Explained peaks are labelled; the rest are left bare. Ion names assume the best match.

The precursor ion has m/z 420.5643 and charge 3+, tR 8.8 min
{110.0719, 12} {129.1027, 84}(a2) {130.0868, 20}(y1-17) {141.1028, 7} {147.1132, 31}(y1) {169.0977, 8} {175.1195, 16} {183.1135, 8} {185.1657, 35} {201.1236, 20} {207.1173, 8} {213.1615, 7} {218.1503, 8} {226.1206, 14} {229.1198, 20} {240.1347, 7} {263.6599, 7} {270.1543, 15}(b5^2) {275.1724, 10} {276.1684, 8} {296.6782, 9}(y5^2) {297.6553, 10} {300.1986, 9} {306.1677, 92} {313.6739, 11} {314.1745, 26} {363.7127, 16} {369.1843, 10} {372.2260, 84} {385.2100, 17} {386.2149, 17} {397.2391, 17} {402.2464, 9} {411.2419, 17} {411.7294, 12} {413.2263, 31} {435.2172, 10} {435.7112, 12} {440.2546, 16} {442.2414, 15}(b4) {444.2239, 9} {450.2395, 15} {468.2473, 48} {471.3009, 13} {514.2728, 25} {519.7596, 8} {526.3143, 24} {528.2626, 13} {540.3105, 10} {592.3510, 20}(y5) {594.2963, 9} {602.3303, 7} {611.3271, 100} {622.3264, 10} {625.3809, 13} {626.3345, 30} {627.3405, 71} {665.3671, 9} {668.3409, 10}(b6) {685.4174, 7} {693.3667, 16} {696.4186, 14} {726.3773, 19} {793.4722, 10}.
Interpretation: GVREPEPYKGK (prob. 0.90)
PTMs: none
Calculated mass: 1258.6670 Da
Backbone bonds with an ion: 4 of 10
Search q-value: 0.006
Residues the ladder does not order: G1-E4, P7-G10
Another precursor seems to contribute: RKNTGDNTPAVIHTR [z=4] - y1 175.12, y2 276.17, y3 413.23, y4 526.31, y5 625.38, y6 696.42, y7 793.47

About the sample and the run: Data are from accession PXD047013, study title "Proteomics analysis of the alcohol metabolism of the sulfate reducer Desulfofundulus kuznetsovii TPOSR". organism=Desulfofundulus sp. TPOSR. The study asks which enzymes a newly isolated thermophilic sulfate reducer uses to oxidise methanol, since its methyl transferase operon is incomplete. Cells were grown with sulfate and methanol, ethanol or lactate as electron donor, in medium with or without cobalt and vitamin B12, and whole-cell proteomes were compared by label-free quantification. Sample conditions: strain: TPOSR (DSM 110707); genome: GCF_011393055.1; material: cells; treatment: lactate (20 mM) as electron donor; time: mid-exponential phase. Protease: trypsin. Mass spectrometer: Orbitrap Exploris 480. Fragmentation method: HCD.